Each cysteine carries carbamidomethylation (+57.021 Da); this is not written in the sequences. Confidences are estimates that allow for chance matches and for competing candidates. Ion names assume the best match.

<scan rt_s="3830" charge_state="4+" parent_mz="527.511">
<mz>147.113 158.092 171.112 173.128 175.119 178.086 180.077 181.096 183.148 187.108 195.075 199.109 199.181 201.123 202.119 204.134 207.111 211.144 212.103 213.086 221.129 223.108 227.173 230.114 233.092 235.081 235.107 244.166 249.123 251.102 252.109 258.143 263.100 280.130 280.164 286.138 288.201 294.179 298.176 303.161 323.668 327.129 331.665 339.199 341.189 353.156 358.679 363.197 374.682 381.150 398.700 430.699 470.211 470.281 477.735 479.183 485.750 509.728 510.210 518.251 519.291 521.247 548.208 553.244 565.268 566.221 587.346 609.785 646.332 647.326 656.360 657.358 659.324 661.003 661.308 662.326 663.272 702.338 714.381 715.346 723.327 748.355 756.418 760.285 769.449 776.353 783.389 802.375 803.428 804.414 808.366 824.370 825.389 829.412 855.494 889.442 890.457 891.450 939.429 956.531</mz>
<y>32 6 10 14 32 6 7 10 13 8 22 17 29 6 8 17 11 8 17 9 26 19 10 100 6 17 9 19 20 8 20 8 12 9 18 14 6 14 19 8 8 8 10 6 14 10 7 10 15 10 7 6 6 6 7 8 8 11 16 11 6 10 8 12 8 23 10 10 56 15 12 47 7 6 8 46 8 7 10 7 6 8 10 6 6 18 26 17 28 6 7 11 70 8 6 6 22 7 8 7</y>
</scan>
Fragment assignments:
147.113  y1
187.108  y2-NH3
204.134  y2
230.114  y5-H2O²⁺
286.138  a3
398.700  y8-CH4SO²⁺
430.699  y8²⁺
477.735  y10-CH4SO²⁺
509.728  y10²⁺
521.247  y11-CH4SO²⁺
548.208  b5-H2O
553.244  y11²⁺
566.221  b5
609.785  y12²⁺
663.272  b6
723.327  y7
748.355  a7
776.353  b7
889.442  b8
Top hit: SPEHDPIILSGTHVM[+15.9949]EGSGK (confident)
Modified residues: oxidation on M15 | Intensity explained: 22% | Bonds covered: 10 of 19 | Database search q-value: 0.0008 | Source protein: Calcium-transporting ATPase (mca-3, O76832) | Location: 223-242 | Organism: Caenorhabditis elegans | Measured neutral mass: 2106.015 Da

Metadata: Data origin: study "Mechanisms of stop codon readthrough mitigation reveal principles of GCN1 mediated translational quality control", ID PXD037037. Species in the dataset: Caenorhabditis elegans and Homo sapiens. Protein digestion was performed with trypsin. Fragment spectra were generated by HCD and measured on Q Exactive HF.